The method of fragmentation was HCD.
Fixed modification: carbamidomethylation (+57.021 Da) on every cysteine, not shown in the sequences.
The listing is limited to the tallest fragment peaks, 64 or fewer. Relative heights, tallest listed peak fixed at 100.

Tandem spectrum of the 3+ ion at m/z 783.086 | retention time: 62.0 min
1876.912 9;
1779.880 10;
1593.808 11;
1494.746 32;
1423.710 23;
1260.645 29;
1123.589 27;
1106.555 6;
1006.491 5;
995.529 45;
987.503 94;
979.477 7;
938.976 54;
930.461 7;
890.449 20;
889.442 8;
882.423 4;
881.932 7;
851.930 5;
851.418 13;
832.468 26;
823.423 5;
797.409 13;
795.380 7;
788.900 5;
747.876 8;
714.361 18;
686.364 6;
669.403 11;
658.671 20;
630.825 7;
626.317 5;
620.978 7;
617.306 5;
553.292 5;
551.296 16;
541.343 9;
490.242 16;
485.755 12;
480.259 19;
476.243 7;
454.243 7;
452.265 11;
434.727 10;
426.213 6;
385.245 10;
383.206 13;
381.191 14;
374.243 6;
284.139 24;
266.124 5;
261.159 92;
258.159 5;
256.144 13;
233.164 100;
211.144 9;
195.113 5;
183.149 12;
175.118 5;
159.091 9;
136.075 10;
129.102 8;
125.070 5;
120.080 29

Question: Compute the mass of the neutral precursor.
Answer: Applying (m/z − 1.00728) × 3 yields 2346.236 Da.

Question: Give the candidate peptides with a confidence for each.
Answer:
1) FLIPPWVAYHQYYQRPIGV (confidence 99%)

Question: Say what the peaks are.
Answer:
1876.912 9 ?;
1779.880 10 y14;
1593.808 11 y13;
1494.746 32 y12;
1423.710 23 y11;
1260.645 29 y10;
1123.589 27 y9;
1106.555 6 y9-NH3;
1006.491 5 ?;
995.529 45 y8;
987.503 94 y16(2+);
979.477 7 ?;
938.976 54 y15(2+);
930.461 7 y15-NH3(2+);
890.449 20 y14(2+);
889.442 8 ?;
882.423 4 ?;
881.932 7 y14-NH3(2+);
851.930 5 ?;
851.418 13 ?;
832.468 26 y7;
823.423 5 ?;
797.409 13 y13(2+);
795.380 7 ?;
788.900 5 y13-NH3(2+);
747.876 8 y12(2+);
714.361 18 int PPWVAY;
686.364 6 ?;
669.403 11 y6;
658.671 20 y16(3+);
630.825 7 y10(2+);
626.317 5 ?;
620.978 7 ?;
617.306 5 int PWVAY;
553.292 5 ?;
551.296 16 int PPWVA;
541.343 9 y5;
490.242 16 ?;
485.755 12 ?;
480.259 19 int PPWV;
476.243 7 ?;
454.243 7 int PWVA;
452.265 11 ?;
434.727 10 ?;
426.213 6 ?;
385.245 10 y4;
383.206 13 int PWV;
381.191 14 int PPW;
374.243 6 b3;
284.139 24 int PW;
266.124 5 int HQ;
261.159 92 b2;
258.159 5 ?;
256.144 13 int PW-CO;
233.164 100 a2;
211.144 9 int IP;
195.113 5 int PP;
183.149 12 int IP-CO;
175.118 5 ?;
159.091 9 imm. W;
136.075 10 imm. Y;
129.102 8 ?;
125.070 5 ?;
120.080 29 imm. F